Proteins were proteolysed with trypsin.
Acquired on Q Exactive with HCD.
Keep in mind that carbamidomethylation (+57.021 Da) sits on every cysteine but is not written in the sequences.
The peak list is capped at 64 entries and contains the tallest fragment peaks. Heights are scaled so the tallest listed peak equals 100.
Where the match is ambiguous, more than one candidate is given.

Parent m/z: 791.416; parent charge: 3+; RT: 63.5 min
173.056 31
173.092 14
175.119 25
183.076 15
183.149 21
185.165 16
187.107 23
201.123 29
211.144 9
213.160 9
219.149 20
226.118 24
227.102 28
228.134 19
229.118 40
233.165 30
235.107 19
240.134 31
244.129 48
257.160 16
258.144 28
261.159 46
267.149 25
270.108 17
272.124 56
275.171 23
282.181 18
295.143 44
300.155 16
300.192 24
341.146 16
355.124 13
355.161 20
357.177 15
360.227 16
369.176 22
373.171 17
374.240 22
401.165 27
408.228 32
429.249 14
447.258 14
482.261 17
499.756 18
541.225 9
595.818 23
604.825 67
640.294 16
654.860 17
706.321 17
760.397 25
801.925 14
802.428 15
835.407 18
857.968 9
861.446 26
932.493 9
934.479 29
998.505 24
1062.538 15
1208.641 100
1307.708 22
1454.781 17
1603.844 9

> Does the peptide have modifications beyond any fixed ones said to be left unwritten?
Yes, the peptide has deamidation on N1.

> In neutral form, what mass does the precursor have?
With 1.00728 as the proton mass, (m/z − 1.00728) × 3 = 2371.226 Da.

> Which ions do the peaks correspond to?
173.056 b2 | 244.129 a3 | 257.160 y2-H2O | 258.144 y2-NH3 | 272.124 b3 | 275.171 y2 | 282.181 internal SVL-H2O | 300.155 internal VEA | 300.192 internal SVL | 357.177 internal EVQ | 360.227 internal VLF | 373.171 a4 | 374.240 y3 | 401.165 b4 | 408.228 internal LFF | 447.258 internal SVLF | 499.756 y8^2+ | 541.225 b6-H2O | 595.818 y10-H2O^2+ | 604.825 y10^2+ | 640.294 b7-H2O | 760.397 y6 | 857.968 y14^2+ | 861.446 y7 | 998.505 y8 | 1208.641 y10 | 1307.708 y11 | 1454.781 y12

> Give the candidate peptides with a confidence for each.
  N[Deamidated]GVEASVLFFVPLHTWAEVQK (0.98)

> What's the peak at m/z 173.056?
m/z: 173.056 | Ion: b2 | Description: the first 2 residues (NG), charge 1+

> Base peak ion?
The ion y10 gives the peak at m/z 1208.641; it corresponds to the last 10 residues (PLHTWAEVQK), charge 1+.